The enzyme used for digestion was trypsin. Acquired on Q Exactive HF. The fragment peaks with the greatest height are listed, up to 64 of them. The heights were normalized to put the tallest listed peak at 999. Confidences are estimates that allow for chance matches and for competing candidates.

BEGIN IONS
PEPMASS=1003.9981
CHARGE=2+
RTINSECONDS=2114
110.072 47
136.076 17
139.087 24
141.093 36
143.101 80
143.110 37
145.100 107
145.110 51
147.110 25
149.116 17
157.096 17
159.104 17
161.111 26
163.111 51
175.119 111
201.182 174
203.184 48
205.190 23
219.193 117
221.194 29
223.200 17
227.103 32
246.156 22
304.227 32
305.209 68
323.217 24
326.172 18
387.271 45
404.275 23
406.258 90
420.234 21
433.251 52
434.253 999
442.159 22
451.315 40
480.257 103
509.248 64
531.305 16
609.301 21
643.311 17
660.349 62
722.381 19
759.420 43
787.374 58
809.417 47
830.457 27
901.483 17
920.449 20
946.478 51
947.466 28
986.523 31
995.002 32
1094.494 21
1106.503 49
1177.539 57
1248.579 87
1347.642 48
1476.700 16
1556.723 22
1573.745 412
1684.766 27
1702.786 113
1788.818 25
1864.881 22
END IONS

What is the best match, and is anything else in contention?
- (+304.21)-EPEVAAC(+57.02)HSLEAYAR [99%]

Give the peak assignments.
110.072,Imm-H
136.076,Imm-Y
175.119,y1
227.103,internal PE
246.156,y2
326.172,internal PEV
406.258,a1
434.253,b1
480.257,y4
531.305,b2
609.301,y5
643.311,b9²⁺
660.349,b3
722.381,y6
759.420,b4
787.374,y14²⁺
809.417,y7
830.457,b5
901.483,b6
946.478,y8
995.002,p-H2O²⁺
1106.503,y9
1177.539,y10
1248.579,y11
1347.642,y12
1476.700,y13
1556.723,y14-NH3
1573.745,y14

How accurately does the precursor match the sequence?
Calculated m/z: 1003.9990; error: -0.9 ppm.